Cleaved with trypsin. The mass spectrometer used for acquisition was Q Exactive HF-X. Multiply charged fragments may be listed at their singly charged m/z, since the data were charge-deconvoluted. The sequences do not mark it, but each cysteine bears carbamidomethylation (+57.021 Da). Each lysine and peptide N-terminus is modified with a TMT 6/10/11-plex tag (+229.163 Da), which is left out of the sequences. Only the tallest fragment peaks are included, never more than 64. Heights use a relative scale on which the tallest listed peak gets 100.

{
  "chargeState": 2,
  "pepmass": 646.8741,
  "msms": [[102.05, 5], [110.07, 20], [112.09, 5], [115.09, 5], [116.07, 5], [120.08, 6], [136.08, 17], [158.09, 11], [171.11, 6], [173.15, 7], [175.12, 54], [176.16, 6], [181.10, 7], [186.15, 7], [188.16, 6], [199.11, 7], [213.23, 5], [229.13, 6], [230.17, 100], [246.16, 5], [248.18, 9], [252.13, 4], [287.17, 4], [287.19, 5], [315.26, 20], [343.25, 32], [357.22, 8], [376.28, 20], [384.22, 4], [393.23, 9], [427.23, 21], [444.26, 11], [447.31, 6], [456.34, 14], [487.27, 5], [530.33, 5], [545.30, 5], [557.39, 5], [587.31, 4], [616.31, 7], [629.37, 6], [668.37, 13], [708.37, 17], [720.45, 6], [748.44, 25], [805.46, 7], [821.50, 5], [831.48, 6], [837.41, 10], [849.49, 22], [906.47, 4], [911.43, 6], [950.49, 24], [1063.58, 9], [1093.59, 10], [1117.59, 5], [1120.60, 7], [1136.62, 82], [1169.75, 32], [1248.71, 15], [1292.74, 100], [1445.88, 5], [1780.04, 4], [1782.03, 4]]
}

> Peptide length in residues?
Residues: 9.

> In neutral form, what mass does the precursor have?
(m/z − 1.00728) × 2 = 1291.734 Da.

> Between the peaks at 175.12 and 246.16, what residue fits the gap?
Measured gap 71.04 versus residue mass 71.04: a match to alanine (A).

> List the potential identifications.
LLEYTPTAR
P(correct): 99%
Other contenders: -

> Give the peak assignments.
175.12  y1
246.16  y2
444.26  y4
545.30  y5
708.37  y6
837.41  y7
950.49  y8
343.25  b1
456.34  b2
748.44  b4
849.49  b5
158.09  y1-NH3
229.13  y2-NH3
427.23  y4-NH3
831.48  b5-H2O
315.26  a1
557.39  a3
720.45  a4
821.50  a5
1292.74  p
102.05  imm E
112.09  imm R-NH3
136.08  imm Y
230.17  intact tag

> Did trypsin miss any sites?
Missed cleavages: none.